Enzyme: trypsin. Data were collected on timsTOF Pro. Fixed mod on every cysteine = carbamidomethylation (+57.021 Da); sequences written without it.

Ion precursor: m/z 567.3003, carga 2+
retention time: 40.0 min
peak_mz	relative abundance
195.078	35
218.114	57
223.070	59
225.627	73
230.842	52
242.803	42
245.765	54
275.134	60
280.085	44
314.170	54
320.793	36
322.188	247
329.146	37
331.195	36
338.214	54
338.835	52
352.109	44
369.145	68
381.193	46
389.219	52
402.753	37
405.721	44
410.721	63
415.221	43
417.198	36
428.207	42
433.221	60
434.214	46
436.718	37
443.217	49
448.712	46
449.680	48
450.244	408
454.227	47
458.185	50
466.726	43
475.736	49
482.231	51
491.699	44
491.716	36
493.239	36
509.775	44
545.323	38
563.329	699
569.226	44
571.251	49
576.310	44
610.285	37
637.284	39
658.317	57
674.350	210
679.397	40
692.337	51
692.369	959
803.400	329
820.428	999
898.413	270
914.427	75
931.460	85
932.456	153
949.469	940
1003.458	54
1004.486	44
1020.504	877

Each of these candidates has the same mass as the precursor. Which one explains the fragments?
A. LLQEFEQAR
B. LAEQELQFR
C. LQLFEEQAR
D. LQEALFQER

Answer: B

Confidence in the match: 99%
Labelled peaks:
- b3, 314.170
- y2, 322.188
- int(AEQ), 329.146
- int(LQF), 389.219
- y6++, 410.721
- y3-NH3, 433.221
- y3, 450.244
- int(AEQE), 458.185
- y7-NH3++, 466.726
- y4, 563.329
- y5, 692.369
- y6-NH3, 803.400
- y6, 820.428
- y7-H2O, 931.460
- y7, 949.469
- y8, 1020.504